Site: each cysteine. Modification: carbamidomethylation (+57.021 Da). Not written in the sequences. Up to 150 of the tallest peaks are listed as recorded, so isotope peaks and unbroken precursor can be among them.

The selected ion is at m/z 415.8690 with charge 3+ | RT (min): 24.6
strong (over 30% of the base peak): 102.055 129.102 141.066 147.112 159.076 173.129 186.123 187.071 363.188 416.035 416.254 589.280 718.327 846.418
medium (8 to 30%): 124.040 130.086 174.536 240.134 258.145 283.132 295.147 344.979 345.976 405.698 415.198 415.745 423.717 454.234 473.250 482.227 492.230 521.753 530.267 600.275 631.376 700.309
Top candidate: GENVKEPESEK
Match confidence: secure
Mods: none | Chemical formula: C51H84N14O22 | Mass error: -2.6 ppm | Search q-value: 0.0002 | Source protein: Mitochondrial escape protein 2 (YME2, P32843) | Observed mass: 1244.585 Da | Residues the ladder does not order: G1-E2, S9-E10
Interpreted peaks: 147.112 [y1 +K] | 363.188 [y3 +SE] | 492.230 [y4 +E] | 589.280 [y5 +P] | 295.147 [y5++] | 718.327 [y6 +E] | 846.418 [y7 +K] | 423.717 [y7++] | 473.250 [y8++ +V] | 530.267 [y9++ +N] | 187.071 [b2 +GE] | 129.102 [y1-H2O] | 130.086 [y1-NH3] | 258.145 [y2-H2O] | 700.309 [y6-H2O] | 521.753 [y9-NH3++] | 159.076 [a2] | 102.055 [Imm-E]

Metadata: The analysed material came from Saccharomyces cerevisiae. Sample details: material: mitochondria. The protease used was trypsin. Acquired on Orbitrap Exploris 480.